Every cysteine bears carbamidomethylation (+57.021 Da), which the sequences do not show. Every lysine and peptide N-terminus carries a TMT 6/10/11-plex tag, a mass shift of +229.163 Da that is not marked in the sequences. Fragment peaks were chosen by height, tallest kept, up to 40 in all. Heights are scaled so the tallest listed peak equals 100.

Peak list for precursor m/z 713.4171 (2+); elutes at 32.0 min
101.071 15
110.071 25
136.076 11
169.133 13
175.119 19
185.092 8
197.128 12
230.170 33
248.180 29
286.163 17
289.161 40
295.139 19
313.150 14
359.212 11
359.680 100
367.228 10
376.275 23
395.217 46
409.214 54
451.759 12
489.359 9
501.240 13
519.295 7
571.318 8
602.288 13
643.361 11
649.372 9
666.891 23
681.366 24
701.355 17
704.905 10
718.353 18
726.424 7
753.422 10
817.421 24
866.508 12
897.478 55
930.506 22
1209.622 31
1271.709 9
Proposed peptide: EVLELSHITR, highly likely, 90%
Theoretical neutral mass: 1424.8190 Da
Mass error: +0.4 ppm
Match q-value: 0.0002
Source protein: Chemotaxis protein CheW (DQK91_14080, A0A6P1ZFH2)
Protein positions: 28-37
Taxon: Oceanidesulfovibrio marinus
Observed mass: 1424.820 Da
What each peak is: 175.119 [y1], 726.424 [y6], 359.212 [b1], 519.295 [b7++], 704.905 [precursor-NH3++], 110.071 [immonium H], 230.170 [tag ion]

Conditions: Sample species: Oceanidesulfovibrio marinus. Proteins were cut into peptides with trypsin. Measured on Q Exactive Plus (HCD).